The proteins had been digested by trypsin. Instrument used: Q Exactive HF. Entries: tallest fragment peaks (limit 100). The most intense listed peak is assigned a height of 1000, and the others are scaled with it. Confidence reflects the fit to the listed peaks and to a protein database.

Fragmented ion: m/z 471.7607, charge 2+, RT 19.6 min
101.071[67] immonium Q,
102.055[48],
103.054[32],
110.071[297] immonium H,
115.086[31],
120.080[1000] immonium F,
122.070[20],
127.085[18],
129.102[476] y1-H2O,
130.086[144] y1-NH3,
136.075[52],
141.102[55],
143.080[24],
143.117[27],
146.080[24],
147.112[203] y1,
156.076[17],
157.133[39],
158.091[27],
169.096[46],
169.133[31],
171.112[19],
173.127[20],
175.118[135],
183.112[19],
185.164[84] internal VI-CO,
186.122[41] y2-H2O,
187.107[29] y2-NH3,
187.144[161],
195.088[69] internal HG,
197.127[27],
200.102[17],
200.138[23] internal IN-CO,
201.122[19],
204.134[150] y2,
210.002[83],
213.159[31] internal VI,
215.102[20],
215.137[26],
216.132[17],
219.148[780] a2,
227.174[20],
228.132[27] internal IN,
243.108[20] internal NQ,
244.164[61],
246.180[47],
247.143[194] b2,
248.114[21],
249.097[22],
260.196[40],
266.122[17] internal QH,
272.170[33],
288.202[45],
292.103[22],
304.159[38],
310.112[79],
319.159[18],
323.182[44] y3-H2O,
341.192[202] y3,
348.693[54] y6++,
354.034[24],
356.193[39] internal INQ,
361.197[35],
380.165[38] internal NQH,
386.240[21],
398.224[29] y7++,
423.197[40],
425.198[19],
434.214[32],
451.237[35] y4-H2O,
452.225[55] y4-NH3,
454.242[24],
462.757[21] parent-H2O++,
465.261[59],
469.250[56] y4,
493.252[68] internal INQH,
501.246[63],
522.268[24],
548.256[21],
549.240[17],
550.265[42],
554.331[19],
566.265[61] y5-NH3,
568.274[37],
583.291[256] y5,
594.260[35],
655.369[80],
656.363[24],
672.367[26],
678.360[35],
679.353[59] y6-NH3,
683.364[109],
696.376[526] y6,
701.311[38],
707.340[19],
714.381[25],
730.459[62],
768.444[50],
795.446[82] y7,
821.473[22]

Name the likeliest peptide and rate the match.
FVINQHGK
Certainty: near certain